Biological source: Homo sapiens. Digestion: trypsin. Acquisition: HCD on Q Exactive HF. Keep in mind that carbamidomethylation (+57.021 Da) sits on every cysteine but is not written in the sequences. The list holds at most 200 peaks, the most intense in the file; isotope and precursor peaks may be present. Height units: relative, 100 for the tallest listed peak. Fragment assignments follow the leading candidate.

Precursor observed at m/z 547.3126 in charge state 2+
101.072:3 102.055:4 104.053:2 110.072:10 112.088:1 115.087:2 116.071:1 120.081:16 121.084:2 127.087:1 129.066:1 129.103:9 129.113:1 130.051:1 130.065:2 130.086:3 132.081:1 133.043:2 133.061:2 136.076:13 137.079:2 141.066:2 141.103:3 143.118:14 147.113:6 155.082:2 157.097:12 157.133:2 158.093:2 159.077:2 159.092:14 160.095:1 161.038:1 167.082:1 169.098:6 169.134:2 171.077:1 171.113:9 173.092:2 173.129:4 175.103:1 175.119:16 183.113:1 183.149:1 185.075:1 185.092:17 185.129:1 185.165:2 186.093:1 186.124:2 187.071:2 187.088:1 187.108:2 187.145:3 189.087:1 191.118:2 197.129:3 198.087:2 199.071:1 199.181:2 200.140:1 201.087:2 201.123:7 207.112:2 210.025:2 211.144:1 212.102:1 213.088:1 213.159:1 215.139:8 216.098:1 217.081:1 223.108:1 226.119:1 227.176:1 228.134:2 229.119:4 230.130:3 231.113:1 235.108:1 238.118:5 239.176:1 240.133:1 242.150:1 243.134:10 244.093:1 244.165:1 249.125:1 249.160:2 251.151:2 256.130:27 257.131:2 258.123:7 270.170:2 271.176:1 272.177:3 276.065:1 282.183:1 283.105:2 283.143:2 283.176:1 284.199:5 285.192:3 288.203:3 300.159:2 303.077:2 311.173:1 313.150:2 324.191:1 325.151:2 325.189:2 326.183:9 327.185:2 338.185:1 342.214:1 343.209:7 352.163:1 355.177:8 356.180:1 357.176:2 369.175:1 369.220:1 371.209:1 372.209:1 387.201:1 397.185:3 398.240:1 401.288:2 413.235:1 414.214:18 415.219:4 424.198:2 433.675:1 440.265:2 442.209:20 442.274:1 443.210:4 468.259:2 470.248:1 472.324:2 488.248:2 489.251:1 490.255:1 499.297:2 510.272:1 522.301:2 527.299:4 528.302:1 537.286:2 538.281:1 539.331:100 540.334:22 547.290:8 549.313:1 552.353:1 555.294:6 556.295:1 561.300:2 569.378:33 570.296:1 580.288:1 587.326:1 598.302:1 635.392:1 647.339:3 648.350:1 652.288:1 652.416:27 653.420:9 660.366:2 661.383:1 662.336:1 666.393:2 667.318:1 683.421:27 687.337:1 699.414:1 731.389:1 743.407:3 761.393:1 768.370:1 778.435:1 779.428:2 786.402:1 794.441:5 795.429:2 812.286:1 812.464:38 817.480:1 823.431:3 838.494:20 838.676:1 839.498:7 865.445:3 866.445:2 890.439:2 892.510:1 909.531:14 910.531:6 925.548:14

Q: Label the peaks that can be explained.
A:
175.12,y1
343.21,y3
442.27,y4
539.33,y5
270.17,y5(2+)
652.42,y6
838.49,y7
909.53,y8
185.09,b2
256.13,b3
442.21,b4
555.29,b5
158.09,y1-NH3
326.18,y3-NH3
522.30,y5-NH3
635.39,y6-NH3
892.51,y8-NH3
167.08,b2-H2O
238.12,b3-H2O
424.20,b4-H2O
537.29,b5-H2O
157.10,a2
228.13,a3
414.21,a4
527.30,a5
141.10,internal PA-CO
169.10,internal PA
169.13,internal PV-CO
183.15,internal IP-CO
197.13,internal PV
211.14,internal IP
230.13,internal AW-CO
258.12,internal AW
355.18,internal PAW
371.21,internal AWI
468.26,internal PAWI
112.09,Imm-R-NH3
129.11,Imm-R
159.09,Imm-W
160.10,Imm-W M+1
257.13,b3 M+1
327.19,y3-NH3 M+1
356.18,internal PAW M+1
415.22,a4 M+1
443.21,b4 M+1
528.30,a5 M+1
540.33,y5 M+1
556.30,b5 M+1
653.42,y6 M+1
839.50,y7 M+1
910.53,y8 M+1

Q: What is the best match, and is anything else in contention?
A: SPAWIPVPAR
Conf.: 99%

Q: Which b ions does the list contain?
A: b2, b3, b4 and b5.

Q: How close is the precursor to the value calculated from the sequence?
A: That is an error of +2.4 ppm, since the calculated m/z is 547.3113.